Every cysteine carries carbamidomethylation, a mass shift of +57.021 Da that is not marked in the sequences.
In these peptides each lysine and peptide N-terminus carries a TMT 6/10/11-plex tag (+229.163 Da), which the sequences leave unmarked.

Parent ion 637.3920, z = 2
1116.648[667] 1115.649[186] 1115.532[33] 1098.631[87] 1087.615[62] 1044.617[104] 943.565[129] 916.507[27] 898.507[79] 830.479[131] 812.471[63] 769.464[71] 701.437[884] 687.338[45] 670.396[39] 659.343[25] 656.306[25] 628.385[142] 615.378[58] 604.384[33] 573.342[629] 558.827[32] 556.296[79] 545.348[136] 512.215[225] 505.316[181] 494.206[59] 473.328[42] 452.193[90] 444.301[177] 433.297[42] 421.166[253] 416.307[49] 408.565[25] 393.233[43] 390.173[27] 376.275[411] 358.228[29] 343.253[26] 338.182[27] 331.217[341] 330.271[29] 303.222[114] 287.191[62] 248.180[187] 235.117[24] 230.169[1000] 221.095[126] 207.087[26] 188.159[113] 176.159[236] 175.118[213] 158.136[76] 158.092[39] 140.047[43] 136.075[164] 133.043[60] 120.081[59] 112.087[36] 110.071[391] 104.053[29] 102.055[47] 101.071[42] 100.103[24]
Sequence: TLEPVEK - 99%
PTMs: only the fixed ones
Theoretical neutral mass: 1272.7695 Da
Mass error: -0.0 ppm
Cleavages seen: 6 of 6
Organism: Nematostella vectensis
Fragment assignments: 102.055 [immonium E] | 230.169 [cleaved tag] | 303.222 [a1] | 331.217 [b1] | 376.275 [y1] | 416.307 [a2] | 444.301 [b2] | 505.316 [y2] | 545.348 [a3] | 573.342 [b3] | 604.384 [y3] | 628.385 [prec-H2O 2+] | 670.396 [b4] | 701.437 [y4] | 769.464 [b5] | 812.471 [y5-H2O] | 830.479 [y5] | 898.507 [b6] | 943.565 [y6]

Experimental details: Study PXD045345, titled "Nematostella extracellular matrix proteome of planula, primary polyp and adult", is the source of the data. The biological material was derived from Nematostella vectensis. Recorded for this sample: material: decellularized mesoglea (extracellular matrix). The protease used was trypsin. Instrument used: Q Exactive.